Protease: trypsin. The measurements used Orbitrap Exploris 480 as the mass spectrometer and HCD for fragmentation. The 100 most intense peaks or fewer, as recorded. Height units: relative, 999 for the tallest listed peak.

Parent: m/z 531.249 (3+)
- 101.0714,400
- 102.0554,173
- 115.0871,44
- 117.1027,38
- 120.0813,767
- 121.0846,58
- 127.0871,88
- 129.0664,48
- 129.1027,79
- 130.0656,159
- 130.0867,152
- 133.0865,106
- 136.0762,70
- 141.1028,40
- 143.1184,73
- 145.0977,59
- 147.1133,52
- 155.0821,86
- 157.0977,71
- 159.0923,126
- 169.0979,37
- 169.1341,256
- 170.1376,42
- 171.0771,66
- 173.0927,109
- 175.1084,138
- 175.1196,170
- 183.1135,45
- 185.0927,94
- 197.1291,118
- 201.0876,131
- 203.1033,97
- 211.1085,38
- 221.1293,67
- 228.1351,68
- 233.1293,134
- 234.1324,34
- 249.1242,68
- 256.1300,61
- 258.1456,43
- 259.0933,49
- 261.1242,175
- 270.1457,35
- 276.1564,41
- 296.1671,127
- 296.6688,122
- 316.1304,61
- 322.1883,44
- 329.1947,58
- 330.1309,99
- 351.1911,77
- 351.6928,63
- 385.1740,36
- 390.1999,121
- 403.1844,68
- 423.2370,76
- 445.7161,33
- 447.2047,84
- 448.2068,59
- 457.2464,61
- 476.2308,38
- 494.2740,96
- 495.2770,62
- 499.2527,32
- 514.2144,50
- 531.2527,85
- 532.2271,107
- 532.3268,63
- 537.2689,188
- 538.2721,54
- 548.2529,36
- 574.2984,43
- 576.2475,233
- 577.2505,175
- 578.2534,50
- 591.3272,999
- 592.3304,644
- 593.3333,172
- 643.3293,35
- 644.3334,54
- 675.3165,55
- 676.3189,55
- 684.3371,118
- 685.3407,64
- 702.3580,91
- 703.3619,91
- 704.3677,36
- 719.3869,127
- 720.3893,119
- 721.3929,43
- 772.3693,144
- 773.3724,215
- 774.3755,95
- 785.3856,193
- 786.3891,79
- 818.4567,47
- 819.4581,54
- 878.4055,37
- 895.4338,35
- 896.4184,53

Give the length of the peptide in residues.
13 residues long.

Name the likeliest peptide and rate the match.
TTAEEFQTFFNEK
Confidence in the match: 99%

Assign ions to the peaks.
147.11 [y1 +K] | 276.16 [y2 +E] | 390.20 [y3 +N] | 537.27 [y4 +F] | 684.34 [y5 +F] | 785.39 [y6 +T] | 203.10 [b2 +TT] | 403.18 [b4 +AE] | 129.10 [y1-H2O] | 130.09 [y1-NH3] | 258.15 [y2-H2O] | 895.43 [y7-H2O] | 896.42 [y7-NH3] | 185.09 [b2-H2O] | 256.13 [b3-H2O] | 385.17 [b4-H2O] | 514.21 [b5-H2O] | 175.11 [a2] | 531.25 [precursor³⁺] | 330.13 [int(AEE)] | 101.07 [Q immonium] | 102.06 [E immonium] | 120.08 [F immonium] | 121.08 [F immonium M+1] | 538.27 [y4 M+1] | 685.34 [y5 M+1] | 786.39 [y6 M+1]

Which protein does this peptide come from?
Prothrombin (F2, A0A8C8WRZ8, Panthera leo), residues 315 to 327; it is shared, with other genes numbering 1.